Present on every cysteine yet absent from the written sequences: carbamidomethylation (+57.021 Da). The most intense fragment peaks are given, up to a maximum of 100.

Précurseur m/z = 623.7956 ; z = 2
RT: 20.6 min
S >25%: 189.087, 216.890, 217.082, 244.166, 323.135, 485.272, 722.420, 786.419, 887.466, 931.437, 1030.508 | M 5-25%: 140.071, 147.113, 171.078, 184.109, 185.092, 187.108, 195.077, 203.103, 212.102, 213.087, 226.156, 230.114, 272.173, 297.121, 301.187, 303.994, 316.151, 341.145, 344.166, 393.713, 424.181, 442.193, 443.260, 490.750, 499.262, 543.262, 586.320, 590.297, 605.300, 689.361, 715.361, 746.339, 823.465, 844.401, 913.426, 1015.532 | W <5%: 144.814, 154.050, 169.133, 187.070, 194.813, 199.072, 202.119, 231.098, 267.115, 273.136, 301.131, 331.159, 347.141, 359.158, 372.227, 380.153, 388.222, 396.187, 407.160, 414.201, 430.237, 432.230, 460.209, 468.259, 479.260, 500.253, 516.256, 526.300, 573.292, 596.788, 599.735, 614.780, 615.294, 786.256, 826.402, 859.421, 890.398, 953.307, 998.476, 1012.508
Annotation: y1 = 147.113 | a2 = 189.087 | b2-H2O = 199.072 | b2 = 217.082 | b3 = 316.151 | y4 = 388.222 | y5 = 485.272 | y6 = 586.320 | parent-H2O++ = 614.780 | y7 = 715.361 | y8-H2O = 826.402 | y8 = 844.401 | y9-H2O = 913.426 | y9 = 931.437 | y10 = 1030.508
Putative peptide: SEVSEETPGPSK
Confidence: good
Other contenders: none
Molecular formula: C51H83N13O23; Precursor mass error: +3.3 ppm; Species: Bos taurus; Order not shown by the fragments: S1-E2, G9-S11
Apparently also in the isolation window: ETQTPVM(ox)AQPK, charge 2, m/z 623.31; its peaks: b2 = 231.098 | y2 = 244.166 | b3 = 359.158 | y3 = 372.227 | y4 = 443.260 | y5 = 590.297 | y6 = 689.361 | y7 = 786.419 | y8 = 887.466

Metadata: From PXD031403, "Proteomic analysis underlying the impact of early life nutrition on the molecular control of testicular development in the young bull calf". Sample from Bos taurus. The sample: material: testes parenchyma. Digested with trypsin. How were the spectra acquired? On Q Exactive, using HCD.